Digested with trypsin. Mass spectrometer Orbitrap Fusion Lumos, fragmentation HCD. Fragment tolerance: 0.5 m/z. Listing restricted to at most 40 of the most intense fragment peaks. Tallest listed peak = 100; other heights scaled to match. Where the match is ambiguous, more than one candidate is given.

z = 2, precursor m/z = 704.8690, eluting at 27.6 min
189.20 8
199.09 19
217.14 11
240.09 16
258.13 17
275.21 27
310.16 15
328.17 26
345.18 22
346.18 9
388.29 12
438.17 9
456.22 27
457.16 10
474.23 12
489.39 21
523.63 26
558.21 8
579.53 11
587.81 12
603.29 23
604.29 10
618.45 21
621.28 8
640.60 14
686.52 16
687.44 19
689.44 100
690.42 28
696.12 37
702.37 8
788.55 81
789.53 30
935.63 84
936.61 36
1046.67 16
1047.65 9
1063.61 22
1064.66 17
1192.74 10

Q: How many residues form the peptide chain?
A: The peptide has 12 residues.

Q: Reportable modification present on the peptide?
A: None to report.

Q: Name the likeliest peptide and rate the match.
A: ESEQFVAETIKK
ID confidence: near certain, 99%

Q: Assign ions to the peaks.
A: 189.20 is a(2); 199.09 is b(2)-H2O; 217.14 is b(2); 258.13 is y(2)-NH3; 275.21 is y(2); 328.17 is b(3)-H2O; 345.18 is y(6)^2+; 346.18 is b(3); 388.29 is y(3); 456.22 is b(4)-H2O; 474.23 is b(4); 489.39 is y(4); 603.29 is b(5)-H2O; 618.45 is y(5); 621.28 is b(5); 640.60 is y(11)^2+; 689.44 is y(6); 690.42 is y(6) M+1; 696.12 is prec-H2O^2+; 702.37 is b(6)-H2O; 788.55 is y(7); 789.53 is y(7) M+1; 935.63 is y(8); 936.61 is y(8) M+1; 1046.67 is y(9)-NH3; 1047.65 is y(9)-NH3 M+1; 1063.61 is y(9); 1064.66 is y(9) M+1; 1192.74 is y(10)

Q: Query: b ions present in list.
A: b2, b3, b4 and b5.

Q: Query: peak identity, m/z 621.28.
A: For m/z 621.28, the assignment is b(5): the first 5 residues (ESEQF), charge 1+.

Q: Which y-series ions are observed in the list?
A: y2, y3, y4, y5, y6, y7, y8, y9, y10 and y11.

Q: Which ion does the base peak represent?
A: m/z 689.44 is identified as y(6), representing the last 6 residues (AETIKK), charge 1+.